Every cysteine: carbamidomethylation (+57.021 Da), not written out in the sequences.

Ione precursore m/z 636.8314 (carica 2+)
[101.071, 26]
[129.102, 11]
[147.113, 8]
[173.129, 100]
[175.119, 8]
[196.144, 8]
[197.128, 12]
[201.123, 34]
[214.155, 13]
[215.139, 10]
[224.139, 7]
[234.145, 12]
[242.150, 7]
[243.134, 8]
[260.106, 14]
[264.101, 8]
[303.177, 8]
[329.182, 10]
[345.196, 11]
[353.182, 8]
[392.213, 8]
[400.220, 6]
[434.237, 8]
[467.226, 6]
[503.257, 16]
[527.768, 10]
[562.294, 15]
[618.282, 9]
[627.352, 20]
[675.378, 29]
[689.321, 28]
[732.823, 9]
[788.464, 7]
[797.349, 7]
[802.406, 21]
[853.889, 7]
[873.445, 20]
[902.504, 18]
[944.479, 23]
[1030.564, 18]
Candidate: SLQAAIADAEQR, 99%
Theoretical neutral mass: 1271.6470 Da | Precursor mass error: +1.0 ppm | Explained intensity: 56% | Bond coverage: 9 of 11 | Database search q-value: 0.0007 | Protein match: Keratin, type II cytoskeletal 6C (KRT6C, P48668) | Protein positions: 404-415 | Species: Homo sapiens | Cleavage: one end was not made by the enzyme | Residues the ladder does not order: S1-L2, A9-E10
Peaks accounted for:
101.071 → imm Q
173.129 → a2
175.119 → y1
201.123 → b2
214.155 → internal-LQ-CO
242.150 → internal-LQ
303.177 → y2
329.182 → b3
400.220 → b4
503.257 → y4
527.768 → y10-H2O^2
618.282 → y5
689.321 → y6
802.406 → y7
873.445 → y8
944.479 → y9

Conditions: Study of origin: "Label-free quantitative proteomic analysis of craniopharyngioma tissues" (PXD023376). Sample source (organism): Homo sapiens. Experimental condition: material: tumor tissue; clinical group: adamantinomatous craniopharyngioma. The peptides result from digestion with trypsin. Instrument = Q Exactive Plus; fragmentation = HCD.